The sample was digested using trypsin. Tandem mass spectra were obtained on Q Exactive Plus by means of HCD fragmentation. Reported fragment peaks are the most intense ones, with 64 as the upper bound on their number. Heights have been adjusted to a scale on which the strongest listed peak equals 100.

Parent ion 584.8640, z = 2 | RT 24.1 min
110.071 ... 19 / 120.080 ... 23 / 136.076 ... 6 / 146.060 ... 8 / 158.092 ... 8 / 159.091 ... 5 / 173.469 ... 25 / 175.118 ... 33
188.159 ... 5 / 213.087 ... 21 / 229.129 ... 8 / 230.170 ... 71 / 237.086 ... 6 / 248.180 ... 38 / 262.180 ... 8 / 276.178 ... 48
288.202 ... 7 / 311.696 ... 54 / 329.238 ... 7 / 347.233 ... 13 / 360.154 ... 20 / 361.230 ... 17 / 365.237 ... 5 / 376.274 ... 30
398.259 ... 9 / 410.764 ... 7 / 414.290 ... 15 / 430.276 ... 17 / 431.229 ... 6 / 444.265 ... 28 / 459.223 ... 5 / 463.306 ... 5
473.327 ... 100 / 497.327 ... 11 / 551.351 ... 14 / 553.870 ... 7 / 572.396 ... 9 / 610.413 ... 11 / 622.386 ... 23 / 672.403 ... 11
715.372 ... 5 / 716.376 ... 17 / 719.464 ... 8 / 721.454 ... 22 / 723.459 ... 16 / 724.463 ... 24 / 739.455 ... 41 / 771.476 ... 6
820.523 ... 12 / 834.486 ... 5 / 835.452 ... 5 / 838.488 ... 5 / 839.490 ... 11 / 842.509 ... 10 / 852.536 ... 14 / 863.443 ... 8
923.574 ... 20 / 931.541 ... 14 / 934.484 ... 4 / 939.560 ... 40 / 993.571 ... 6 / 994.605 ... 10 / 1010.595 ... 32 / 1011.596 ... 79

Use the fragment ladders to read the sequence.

Charge 2+ and m/z 584.8640 put the neutral mass of the precursor at 1167.713 Da.

y ions: C-terminus first, starting mass water plus a proton (19.018):
y1 175.118: +156.100 = R
y(n) 430.276: +255.158 = possibly R + V (order not shown)
y(n) 672.403: +242.127 = possibly E + L/I (order not shown)
y(n) 771.476: +99.073 = V
y(n) 842.509: +71.033 = A
From the final y ion to the whole peptide (MH+): 326.21 = P with the terminal +229.16

b ions read from the N-terminal end; the starting point is a proton (1.007):
b2 398.259: +397.252 = possibly A + P, after taking off the terminal +229.16 (order not shown)
b3 497.327: +99.068 = V
b4 610.413: +113.086 = L/I
b5 739.455: +129.042 = E
b6 852.536: +113.081 = L/I
b7 923.574: +71.038 = A
b8 994.605: +71.031 = A
What remains between the final b ion and the whole peptide (MH+, less water)? 156.11 = R

The matching peptide is [TMT6plex]-PAVLELAAR; 1167.718 Da is its calculated mass. The mass differences alone cannot distinguish L from I.

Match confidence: 99%
Explained peaks: [(158.092, "y1-NH3+"), (175.118, "y1+"), (229.129, "y2-NH3+"), (230.170, "tag ion"), (398.259, "b2+"), (430.276, "y4+"), (497.327, "b3+"), (610.413, "b4+"), (672.403, "y6+"), (739.455, "b5+"), (771.476, "y7+"), (842.509, "y8+"), (852.536, "b6+"), (923.574, "b7+"), (994.605, "b8+")]